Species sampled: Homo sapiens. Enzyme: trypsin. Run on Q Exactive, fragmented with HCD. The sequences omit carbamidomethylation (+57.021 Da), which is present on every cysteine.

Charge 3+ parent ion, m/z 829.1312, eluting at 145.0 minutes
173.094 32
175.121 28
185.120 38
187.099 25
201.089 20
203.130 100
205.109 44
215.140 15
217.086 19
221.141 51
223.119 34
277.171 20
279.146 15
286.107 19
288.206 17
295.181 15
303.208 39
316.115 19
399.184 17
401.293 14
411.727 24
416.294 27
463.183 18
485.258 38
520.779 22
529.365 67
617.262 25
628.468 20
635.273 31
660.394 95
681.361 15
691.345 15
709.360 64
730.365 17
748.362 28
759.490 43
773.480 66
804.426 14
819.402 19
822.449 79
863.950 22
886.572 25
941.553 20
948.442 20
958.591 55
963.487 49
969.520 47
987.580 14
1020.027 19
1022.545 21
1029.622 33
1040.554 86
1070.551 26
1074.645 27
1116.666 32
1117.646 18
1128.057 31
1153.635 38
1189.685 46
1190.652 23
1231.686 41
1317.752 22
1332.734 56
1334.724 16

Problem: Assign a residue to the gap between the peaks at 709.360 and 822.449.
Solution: The gap comes to 113.089. The residue that fits is leucine or isoleucine (L/I), residue mass 113.084.

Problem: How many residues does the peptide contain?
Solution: 25 amino acid residues.

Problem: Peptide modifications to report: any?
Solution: No, none.

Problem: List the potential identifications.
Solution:
* PATEGPGVLFAITDSAQAMVLLGVK 0.99

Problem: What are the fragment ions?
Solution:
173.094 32 none
175.121 28 none
185.120 38 none
187.099 25 none
201.089 20 none
203.130 100 none
205.109 44 none
215.140 15 none
217.086 19 none
221.141 51 none
223.119 34 none
277.171 20 none
279.146 15 none
286.107 19 none
288.206 17 none
295.181 15 none
303.208 39 y3
316.115 19 none
399.184 17 b4
401.293 14 none
411.727 24 none
416.294 27 y4
463.183 18 none
485.258 38 none
520.779 22 none
529.365 67 y5
617.262 25 none
628.468 20 none
635.273 31 none
660.394 95 none
681.361 15 a8
691.345 15 b8-H2O
709.360 64 b8
730.365 17 none
748.362 28 none
759.490 43 y7
773.480 66 none
804.426 14 b9-H2O
819.402 19 none
822.449 79 b9
863.950 22 none
886.572 25 none
941.553 20 y9-NH3
948.442 20 none
958.591 55 y9
963.487 49 none
969.520 47 b10
987.580 14 none
1020.027 19 none
1022.545 21 b11-H2O
1029.622 33 y10
1040.554 86 b11
1070.551 26 none
1074.645 27 none
1116.666 32 y11
1117.646 18 none
1128.057 31 none
1153.635 38 b12
1189.685 46 none
1190.652 23 none
1231.686 41 y12
1317.752 22 none
1332.734 56 y13
1334.724 16 none

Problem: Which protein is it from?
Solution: Collagen alpha-1(XVIII) chain (COL18A1, P39060), residues 515 to 539.